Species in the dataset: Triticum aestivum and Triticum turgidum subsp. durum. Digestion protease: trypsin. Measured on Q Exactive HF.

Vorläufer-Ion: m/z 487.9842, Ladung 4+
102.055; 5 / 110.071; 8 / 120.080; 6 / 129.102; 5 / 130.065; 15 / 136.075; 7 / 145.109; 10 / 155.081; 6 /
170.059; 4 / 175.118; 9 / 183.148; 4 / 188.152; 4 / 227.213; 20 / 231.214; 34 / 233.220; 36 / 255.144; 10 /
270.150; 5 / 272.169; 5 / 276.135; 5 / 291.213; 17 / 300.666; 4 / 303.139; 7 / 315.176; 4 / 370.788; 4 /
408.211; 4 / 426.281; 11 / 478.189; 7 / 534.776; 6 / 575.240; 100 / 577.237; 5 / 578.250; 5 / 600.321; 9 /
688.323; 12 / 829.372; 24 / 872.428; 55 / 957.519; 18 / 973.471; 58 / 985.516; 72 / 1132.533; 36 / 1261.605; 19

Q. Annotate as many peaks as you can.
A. immonium E at 102.055; cleaved tag at 145.109; internal PG at 155.081; y1 at 175.118; y2-NH3 at 255.144; y2 at 272.169; b4++ at 300.666; b6++ at 408.211; y4 at 478.189; y5 at 575.240; b4 at 600.321; y6 at 688.323; b7 at 872.428; a8 at 957.519; b8 at 985.516; b9 at 1132.533; b10 at 1261.605

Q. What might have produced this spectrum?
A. [+144.1021]-SRPDQSGLM[+15.9949]ELPGC[+45.9877]PR
Confidence: confident
Could also be: none in contention